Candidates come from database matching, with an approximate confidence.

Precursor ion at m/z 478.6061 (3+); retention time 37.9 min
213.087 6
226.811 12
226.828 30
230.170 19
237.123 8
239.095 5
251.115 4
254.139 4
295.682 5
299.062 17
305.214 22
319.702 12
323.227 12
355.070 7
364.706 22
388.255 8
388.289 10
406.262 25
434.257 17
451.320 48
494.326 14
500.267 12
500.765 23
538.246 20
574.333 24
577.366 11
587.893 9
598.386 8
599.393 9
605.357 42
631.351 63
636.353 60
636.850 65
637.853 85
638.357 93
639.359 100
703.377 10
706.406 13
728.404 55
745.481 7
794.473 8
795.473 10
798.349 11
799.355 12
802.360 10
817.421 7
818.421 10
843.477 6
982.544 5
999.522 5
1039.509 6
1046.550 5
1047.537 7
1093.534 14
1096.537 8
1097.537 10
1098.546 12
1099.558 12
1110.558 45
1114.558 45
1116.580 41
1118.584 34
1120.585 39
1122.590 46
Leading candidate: [+304.2071]-TAQTPGGTGALR
Confidence: high, 90%
Modifications: a TMTpro tag on the N-terminus
Monoisotopic mass: 1432.7959 Da
Error: +0.4 ppm
Neutral mass: 1432.796 Da
Order taken from the database: A2-Q3, G7-R12
Assigned peaks:
* 305.21 = whole tag
* 364.71 = y8^2
* 406.26 = b1
* 574.33 = y6
* 577.37 = a3
* 605.36 = b3
* 631.35 = y7
* 706.41 = b4
* 728.40 = y8

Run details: Proteolysis: trypsin. Mass spectrometer used: Orbitrap Fusion Lumos.